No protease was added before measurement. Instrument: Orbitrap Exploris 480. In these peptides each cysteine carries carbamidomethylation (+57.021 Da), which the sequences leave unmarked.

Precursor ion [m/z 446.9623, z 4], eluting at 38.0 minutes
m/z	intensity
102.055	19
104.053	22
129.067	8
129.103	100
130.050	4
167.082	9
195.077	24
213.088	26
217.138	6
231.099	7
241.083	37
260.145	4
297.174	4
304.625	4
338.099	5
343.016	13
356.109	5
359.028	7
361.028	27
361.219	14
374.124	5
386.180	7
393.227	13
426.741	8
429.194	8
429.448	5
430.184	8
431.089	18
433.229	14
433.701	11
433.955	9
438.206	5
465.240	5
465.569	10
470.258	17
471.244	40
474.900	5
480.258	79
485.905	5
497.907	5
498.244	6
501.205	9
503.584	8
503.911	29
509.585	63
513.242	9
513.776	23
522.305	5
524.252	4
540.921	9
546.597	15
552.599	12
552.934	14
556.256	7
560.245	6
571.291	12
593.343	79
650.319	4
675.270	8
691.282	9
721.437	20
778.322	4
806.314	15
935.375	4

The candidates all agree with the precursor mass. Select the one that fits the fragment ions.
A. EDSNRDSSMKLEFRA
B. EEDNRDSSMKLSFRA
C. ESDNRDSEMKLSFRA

EEDNRDSSMKLSFRA, option B.

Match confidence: very strong
Fragment assignments: 393.227 [y3] | 480.258 [y4] | 593.343 [y5] | 297.174 [y5²⁺] | 721.437 [y6] | 361.219 [y6²⁺] | 426.741 [y7²⁺] | 470.258 [y8²⁺] | 513.776 [y9²⁺] | 571.291 [y10²⁺] | 433.229 [y11³⁺] | 471.244 [y12³⁺] | 509.585 [y13³⁺] | 552.599 [y14³⁺] | 374.124 [b3] | 241.083 [b2-H2O] | 356.109 [b3-H2O] | 102.055 [a1] | 231.099 [a2] | 260.145 [int. MK] | 386.180 [int. DNR] | 501.205 [int. DNRD] | 104.053 [imm M] | 552.934 [y14³⁺ iso1]